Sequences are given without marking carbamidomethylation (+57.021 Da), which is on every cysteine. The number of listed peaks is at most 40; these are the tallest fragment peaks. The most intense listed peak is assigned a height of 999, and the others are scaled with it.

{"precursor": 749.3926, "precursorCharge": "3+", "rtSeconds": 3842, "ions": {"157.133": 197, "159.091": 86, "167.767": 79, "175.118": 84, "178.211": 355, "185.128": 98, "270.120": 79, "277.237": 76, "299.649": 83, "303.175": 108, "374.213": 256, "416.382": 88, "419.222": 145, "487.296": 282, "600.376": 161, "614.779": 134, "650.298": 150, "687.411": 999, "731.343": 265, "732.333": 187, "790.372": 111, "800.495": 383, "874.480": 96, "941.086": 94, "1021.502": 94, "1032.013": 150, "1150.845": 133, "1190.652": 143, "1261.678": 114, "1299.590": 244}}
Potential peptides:
1. AINDYLGHTAGDAFISILAQR - confident, 99%
Mods: none | Chemical formula: C100H156N28O31 | Calculated monoisotopic mass: 2245.1491 Da | Error: +3.0 ppm | Cleavages seen: 12 of 20 | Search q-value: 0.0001 | Protein: Sensory box/response regulator (MSMEI_2145, I7FAM6) | Organism: Mycolicibacterium smegmatis | Observed mass: 2245.156 Da | Order not shown by the fragments: A1-I2, N3-T9, G11-D12
Assignments:
- y6, 687.411
- y7, 800.495
- y4, 487.296
- y3, 374.213
- b13, 1299.590
- a2, 157.133
- y5, 600.376
- b13++, 650.298
- y11, 1190.652
- b12++, 614.779
- y12, 1261.678
- y2, 303.175
- b2, 185.128
- y1, 175.118

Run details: Source species: Mycolicibacterium smegmatis. FLAG pull-downs were used to find interaction partners of the essential transcription factor CarD and of ApeB in Mycobacterium smegmatis. Eluates from CarD-FLAG, ApeB-FLAG and untagged wild-type strains were analysed at exponential and stationary growth phase, one run each. Recorded for this sample: material: cells; genotype: ApeB-FLAG; treatment: anhydrotetracycline induction; dose: 10 ng/mL anhydrotetracycline; time: stationary phase (24 h); medium: Middlebrook 7H9 with 0.2% glycerol and 0.05% Tween 80; extract: anti-FLAG immunoprecipitation eluate. The proteins underwent trypsin digestion. Tandem mass spectra were obtained on Orbitrap Fusion Lumos by means of HCD fragmentation.